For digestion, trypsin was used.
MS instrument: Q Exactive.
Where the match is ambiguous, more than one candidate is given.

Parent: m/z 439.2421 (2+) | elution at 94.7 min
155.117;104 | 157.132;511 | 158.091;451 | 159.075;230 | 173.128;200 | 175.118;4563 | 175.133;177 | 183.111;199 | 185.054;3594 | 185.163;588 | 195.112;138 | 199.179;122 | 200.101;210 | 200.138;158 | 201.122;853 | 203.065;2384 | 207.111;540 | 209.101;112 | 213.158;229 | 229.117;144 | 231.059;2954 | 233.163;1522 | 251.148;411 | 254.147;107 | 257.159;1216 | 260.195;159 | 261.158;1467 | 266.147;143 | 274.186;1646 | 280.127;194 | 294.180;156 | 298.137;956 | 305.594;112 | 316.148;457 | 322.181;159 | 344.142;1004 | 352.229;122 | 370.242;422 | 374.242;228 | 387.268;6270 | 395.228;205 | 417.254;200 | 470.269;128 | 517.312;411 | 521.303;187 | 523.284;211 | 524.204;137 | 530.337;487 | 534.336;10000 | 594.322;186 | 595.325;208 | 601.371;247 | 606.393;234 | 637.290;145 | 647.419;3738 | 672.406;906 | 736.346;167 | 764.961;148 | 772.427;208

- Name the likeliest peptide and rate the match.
    DDLFLVR [0.90]

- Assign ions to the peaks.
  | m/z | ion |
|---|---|
| 158.091 | y1-NH3 |
| 175.118 | y1 |
| 185.163 | internal-LV-CO |
| 201.122 | internal-DL-CO |
| 203.065 | a2 |
| 213.158 | internal-LV |
| 229.117 | internal-DL |
| 231.059 | b2 |
| 233.163 | internal-LF-CO |
| 257.159 | y2-NH3 |
| 261.158 | internal-LF |
| 274.186 | y2 |
| 316.148 | a3 |
| 344.142 | b3 |
| 370.242 | y3-NH3 |
| 374.242 | internal-LFL |
| 387.268 | y3 |
| 517.312 | y4-NH3 |
| 534.336 | y4 |
| 647.419 | y5 |